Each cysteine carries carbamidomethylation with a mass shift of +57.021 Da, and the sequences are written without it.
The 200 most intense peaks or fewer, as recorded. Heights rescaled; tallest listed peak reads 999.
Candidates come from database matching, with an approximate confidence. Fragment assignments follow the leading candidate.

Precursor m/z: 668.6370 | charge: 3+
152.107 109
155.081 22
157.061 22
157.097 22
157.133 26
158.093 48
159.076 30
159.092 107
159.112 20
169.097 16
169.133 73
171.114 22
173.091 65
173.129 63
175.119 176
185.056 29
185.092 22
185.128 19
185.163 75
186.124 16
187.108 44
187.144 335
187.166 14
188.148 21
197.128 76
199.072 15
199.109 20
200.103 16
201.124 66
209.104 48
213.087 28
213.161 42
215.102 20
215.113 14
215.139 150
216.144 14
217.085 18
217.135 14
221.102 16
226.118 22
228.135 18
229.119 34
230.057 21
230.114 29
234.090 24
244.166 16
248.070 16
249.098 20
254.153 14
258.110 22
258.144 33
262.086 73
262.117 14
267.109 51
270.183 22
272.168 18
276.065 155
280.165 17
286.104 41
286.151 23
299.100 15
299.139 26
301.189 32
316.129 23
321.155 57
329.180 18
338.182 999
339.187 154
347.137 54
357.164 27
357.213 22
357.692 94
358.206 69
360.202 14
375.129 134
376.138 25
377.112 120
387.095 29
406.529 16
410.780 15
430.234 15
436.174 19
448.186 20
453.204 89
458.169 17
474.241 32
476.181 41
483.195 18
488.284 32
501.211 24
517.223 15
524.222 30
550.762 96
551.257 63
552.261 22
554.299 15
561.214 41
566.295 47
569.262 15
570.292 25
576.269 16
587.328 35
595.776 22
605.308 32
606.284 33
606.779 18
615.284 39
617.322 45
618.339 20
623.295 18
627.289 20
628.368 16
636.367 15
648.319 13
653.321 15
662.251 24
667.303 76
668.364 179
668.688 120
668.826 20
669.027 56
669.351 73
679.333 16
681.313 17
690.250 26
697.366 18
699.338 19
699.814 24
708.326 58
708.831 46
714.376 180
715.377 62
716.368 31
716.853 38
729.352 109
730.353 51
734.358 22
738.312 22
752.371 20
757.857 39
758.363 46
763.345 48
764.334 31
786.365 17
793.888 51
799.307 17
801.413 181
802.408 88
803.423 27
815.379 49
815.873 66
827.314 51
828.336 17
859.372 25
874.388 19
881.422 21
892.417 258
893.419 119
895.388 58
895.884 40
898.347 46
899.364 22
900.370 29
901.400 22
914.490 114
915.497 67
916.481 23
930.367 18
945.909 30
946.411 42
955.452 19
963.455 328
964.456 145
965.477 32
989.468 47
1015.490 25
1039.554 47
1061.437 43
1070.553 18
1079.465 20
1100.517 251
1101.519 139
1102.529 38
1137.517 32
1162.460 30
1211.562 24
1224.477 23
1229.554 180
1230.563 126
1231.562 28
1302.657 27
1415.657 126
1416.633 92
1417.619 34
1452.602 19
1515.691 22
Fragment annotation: 158.093 y1-NH3; 159.092 W immonium; 175.119 y1; 187.108 internal DV-CO; 187.144 a2; 188.148 a2 13C; 197.128 b2-H2O; 201.124 internal ID-CO; 209.104 internal HA; 215.102 internal DV; 215.139 b2; 216.144 b2 13C; 229.119 internal ID; 234.090 internal TC-CO; 248.070 internal CD-CO; 249.098 internal EH-H2O; 262.086 internal TC; 267.109 internal EH; 276.065 internal CD; 316.129 internal WE; 321.155 y2-NH3; 338.182 y2; 339.187 y2 13C; 357.164 b3-H2O; 377.112 internal TCD; 453.204 y3; 476.181 internal TCDV; 501.211 internal EHAY; 524.222 internal WEHA; 550.762 y8^2+; 552.261 internal VWEH; 561.214 internal CDVW; 566.295 y4; 606.284 y9-H2O^2+; 615.284 y9^2+; 699.814 y10-NH3^2+; 708.326 y10^2+; 708.831 y10^2+ 13C; 729.352 y5; 730.353 y5 13C; 757.857 y11^2+; 758.363 y11^2+ 13C; 815.379 y12^2+; 892.417 y6; 893.419 y6 13C; 895.388 y13^2+; 895.884 y13^2+ 13C; 945.909 y14^2+; 946.411 y14^2+ 13C; 963.455 y7; 964.456 y7 13C; 1100.517 y8; 1101.519 y8 13C; 1102.529 y8 13C2; 1211.562 y9-H2O; 1229.554 y9; 1230.563 y9 13C; 1231.562 y9 13C2; 1415.657 y10
Call: LTCDVWEHAYYIDYR (0.99)
PTMs: only the fixed ones
Molecular formula: C92H126N22O27S
Mass error: +0.4 ppm
Intensity explained: 54%
Bonds covered: 14 of 14
Protein: Superoxide dismutase (sodB, Q1LR01)
Position in protein: 154-168
Peptide ends: one end was not made by the enzyme
Residues the ladder does not order: none

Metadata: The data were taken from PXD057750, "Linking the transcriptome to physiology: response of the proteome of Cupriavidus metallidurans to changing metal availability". Derived from Cupriavidus metallidurans CH34. Sample conditions: medium: Tris-buffered mineral salt medium with sodium gluconate. The digest was prepared with trypsin. The measurements used Orbitrap Exploris 480 as the mass spectrometer and HCD for fragmentation.